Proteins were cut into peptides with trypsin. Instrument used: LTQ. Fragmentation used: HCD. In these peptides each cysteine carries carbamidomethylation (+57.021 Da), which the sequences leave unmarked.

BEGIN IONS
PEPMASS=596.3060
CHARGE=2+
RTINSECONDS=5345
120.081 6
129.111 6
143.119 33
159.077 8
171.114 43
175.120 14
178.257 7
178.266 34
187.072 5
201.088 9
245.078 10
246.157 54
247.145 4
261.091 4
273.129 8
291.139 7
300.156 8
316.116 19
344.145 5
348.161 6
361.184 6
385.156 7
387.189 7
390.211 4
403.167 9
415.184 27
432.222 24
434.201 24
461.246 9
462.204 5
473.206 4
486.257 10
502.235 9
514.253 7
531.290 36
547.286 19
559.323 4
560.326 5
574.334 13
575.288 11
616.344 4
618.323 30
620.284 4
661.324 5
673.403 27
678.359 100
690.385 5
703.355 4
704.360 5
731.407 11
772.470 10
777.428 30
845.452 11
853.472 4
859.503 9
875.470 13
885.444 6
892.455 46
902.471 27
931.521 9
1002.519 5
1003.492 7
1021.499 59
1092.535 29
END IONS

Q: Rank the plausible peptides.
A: VAEDVFVADAR
Match probability: 0.99
Alternatives: nothing close

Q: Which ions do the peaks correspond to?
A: 120.081 is immonium F; 143.119 is a2; 159.077 is AD-CO internal; 171.114 is b2; 175.120 is y1; 187.072 is AD internal; 201.088 is AE internal; 245.078 is ED internal; 246.157 is y2; 247.145 is VF internal; 300.156 is b3; 316.116 is AED internal; 344.145 is EDV internal; 361.184 is y3; 387.189 is a4; 415.184 is b4; 432.222 is y4; 486.257 is a5; 514.253 is b5; 531.290 is y5; 661.324 is b6; 678.359 is y6; 777.428 is y7; 892.455 is y8; 1003.492 is y9-H2O; 1021.499 is y9; 1092.535 is y10

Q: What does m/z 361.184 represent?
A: That peak, m/z 361.184, is y3: the last 3 residues (DAR), charge 1+.

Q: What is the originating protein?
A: Hemolysin protein (RHE_CH00373, Q2KD91), residues 270 to 280.

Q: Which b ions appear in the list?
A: b2, b3, b4, b5 and b6.